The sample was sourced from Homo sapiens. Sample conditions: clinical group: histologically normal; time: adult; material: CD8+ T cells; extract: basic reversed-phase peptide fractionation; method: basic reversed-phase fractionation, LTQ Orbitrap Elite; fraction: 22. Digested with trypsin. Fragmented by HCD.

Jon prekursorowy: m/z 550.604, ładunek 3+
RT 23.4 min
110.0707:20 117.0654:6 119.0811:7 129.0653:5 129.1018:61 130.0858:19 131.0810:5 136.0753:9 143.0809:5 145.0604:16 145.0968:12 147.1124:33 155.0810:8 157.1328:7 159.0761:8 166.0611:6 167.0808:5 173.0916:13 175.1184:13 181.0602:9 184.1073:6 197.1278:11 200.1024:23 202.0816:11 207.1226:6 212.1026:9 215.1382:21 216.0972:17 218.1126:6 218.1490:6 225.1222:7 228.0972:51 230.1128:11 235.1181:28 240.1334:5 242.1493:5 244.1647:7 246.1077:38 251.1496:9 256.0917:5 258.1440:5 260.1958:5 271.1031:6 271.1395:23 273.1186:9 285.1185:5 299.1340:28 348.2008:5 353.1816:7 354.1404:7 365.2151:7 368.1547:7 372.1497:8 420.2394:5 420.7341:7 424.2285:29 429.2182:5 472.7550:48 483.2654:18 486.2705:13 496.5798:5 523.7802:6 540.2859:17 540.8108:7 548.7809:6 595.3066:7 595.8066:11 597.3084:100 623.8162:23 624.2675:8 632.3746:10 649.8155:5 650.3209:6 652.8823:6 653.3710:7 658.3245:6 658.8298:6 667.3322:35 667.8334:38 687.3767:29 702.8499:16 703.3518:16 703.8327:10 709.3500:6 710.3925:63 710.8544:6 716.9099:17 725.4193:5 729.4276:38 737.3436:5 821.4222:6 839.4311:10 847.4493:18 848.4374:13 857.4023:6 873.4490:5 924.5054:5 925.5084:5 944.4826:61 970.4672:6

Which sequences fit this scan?
SGTASGGSTPHLGGPGPGR [99%]

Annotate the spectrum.
y(1) +R = 175.1184, y(5) = 483.2654, y(6) +G = 540.2859, y(7) +G = 597.3084, y(8) +L = 710.3925, y(9) +H = 847.4493, y(9)++ = 424.2285, y(10)++ +P = 472.7550, y(13)++ +GST = 595.3066, y(14)++ +G = 623.8162, y(15)++ +S = 667.3322, y(16)++ +A = 702.8499, b(2) +SG = 145.0604, b(3) +T = 246.1077, y(15)-H2O++ = 658.3245, b(3)-H2O = 228.0972, b(4)-H2O = 299.1340, a(2) = 117.0654, a(3) = 218.1126, int. SGG = 202.0816, int. GGP = 212.1026, int. ASG = 216.0972, int. GTA = 230.1128, int. ASGG = 273.1186, int. PHL = 348.2008, immonium H = 110.0707, y(15)-H2O++ M+1 = 658.8298, y(15)++ M+1 = 667.8334, y(16)++ M+1 = 703.3518